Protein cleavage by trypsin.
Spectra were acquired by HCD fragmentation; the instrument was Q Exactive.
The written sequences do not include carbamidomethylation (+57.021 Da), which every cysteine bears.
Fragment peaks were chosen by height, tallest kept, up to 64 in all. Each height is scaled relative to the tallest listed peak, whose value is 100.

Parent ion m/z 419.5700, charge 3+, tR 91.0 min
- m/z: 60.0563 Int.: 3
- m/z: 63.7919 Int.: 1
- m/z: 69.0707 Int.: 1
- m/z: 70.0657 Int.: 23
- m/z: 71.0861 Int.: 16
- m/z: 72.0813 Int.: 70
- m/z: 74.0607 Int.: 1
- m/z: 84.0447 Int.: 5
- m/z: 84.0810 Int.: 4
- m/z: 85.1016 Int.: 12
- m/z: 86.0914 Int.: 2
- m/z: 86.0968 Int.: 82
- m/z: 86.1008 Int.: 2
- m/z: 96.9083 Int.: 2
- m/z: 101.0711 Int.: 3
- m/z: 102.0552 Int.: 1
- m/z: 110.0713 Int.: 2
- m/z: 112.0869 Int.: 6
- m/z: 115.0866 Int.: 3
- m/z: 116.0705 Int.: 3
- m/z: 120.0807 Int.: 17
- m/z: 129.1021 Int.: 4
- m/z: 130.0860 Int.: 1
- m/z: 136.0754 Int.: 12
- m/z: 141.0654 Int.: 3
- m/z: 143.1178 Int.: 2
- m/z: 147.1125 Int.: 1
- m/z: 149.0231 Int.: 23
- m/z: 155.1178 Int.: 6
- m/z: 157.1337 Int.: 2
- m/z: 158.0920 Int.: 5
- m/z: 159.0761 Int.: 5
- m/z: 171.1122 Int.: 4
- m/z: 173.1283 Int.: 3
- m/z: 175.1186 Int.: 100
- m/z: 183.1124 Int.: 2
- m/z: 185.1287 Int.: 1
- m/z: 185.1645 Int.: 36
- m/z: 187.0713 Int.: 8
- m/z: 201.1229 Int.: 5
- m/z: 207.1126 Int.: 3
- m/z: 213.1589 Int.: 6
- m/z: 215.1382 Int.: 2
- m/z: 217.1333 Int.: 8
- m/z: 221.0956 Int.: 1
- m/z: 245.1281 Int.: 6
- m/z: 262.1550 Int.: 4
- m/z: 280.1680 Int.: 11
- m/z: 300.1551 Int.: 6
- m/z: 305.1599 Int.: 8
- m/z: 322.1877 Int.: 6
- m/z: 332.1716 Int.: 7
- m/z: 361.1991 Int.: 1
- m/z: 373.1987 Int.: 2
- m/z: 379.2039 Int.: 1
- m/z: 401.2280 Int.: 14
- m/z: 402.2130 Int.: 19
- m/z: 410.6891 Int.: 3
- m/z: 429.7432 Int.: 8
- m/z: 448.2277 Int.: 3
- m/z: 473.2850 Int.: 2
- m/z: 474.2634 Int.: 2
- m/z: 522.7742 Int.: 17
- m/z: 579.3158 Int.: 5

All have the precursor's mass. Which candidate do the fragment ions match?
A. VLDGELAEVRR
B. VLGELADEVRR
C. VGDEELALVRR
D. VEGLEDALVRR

VLGELADEVRR (B). The number of matched b and y ions is 5 for A, 7 for B, 2 for C and 3 for D.

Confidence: 98%
Annotation: y1 (175.1186) | imm(L/I) (86.0968) | imm(V) (72.0813) | a2 (185.1645) | y9^2 (522.7742) | y4^2 (280.1680) | y7^2 (429.7432) | GE internal (187.0713) | LGE internal (300.1551) | b2 (213.1589) | imm(R-NH3) (112.0869) | y1-NH3 (158.0920) | imm(E-H2O) (84.0447) | GE-CO internal (159.0761) | y10^2 (579.3158) | LG internal (171.1122) | LG-CO internal (143.1178) | y6^2 (373.1987) | LA-CO internal (157.1337) | LA internal (185.1287) | imm(E) (102.0552)